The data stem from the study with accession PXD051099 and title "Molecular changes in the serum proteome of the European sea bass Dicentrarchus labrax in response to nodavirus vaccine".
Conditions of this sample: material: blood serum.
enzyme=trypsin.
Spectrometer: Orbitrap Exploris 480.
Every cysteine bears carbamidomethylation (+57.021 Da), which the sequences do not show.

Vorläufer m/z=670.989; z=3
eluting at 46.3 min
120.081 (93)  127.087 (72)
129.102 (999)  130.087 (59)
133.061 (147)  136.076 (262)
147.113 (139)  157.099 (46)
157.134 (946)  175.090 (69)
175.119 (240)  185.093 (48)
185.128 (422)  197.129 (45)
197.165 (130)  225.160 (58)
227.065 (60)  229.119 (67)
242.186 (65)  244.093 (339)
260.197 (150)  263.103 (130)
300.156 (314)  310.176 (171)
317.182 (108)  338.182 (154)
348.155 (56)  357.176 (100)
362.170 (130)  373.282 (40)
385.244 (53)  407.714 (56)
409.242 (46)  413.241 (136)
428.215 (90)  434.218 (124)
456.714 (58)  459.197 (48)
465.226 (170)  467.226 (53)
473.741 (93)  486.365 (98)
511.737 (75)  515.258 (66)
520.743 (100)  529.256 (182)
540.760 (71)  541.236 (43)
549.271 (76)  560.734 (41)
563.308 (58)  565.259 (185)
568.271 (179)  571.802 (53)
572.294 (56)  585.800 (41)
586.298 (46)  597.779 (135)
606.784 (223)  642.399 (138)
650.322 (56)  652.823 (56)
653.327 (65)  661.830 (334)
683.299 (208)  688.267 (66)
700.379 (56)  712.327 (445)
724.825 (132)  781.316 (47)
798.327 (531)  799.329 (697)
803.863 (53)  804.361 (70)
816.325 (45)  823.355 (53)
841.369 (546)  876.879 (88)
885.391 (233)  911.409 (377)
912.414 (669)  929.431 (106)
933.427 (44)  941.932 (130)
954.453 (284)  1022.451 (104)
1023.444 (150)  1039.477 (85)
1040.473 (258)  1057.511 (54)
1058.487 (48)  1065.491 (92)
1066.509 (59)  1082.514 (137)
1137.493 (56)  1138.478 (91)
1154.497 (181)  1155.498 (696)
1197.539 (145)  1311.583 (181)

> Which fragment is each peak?
ion	m/z
b8-NH3	912.41
y6	841.37
y5	712.33
y7	954.45
Y immonium	136.08
b9-NH3	1040.47
y1	175.12
y14 2+	885.39
y4	565.26
b9 2+	529.26
y10	1311.58
b8 2+	465.23
y9	1197.54
y8	1082.51
y11 2+	724.83
y15 2+	941.93
y3	434.22
int(DQL)	357.18
b9-NH3 2+	520.74
F immonium	120.08
y8-NH3	1065.49
y14-NH3 2+	876.88
y13 2+ M+1	804.36
b2	242.19
b8-NH3 2+	456.71
b2-NH3	225.16
b7 2+	407.71
b6	700.38
b11 2+	650.32
y5-NH3 2+	348.16
b9	1057.51
y6-H2O	823.36
y13 2+	803.86
int(YSAH)	459.20
b10 2+ M+1	586.30
y15-NH3 2+	933.43
b10 2+	585.80

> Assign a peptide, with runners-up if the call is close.
KLYSAHNDQLEFMCVR (prob. 99%)
Likely also present: ALDQLDDTEYR (2+), giving b2 185.13, b3 300.16, y2 338.18, b4 428.22, y3 467.23, y4 568.27, y5 683.30, y6 798.33, y7 911.41, y9 1154.50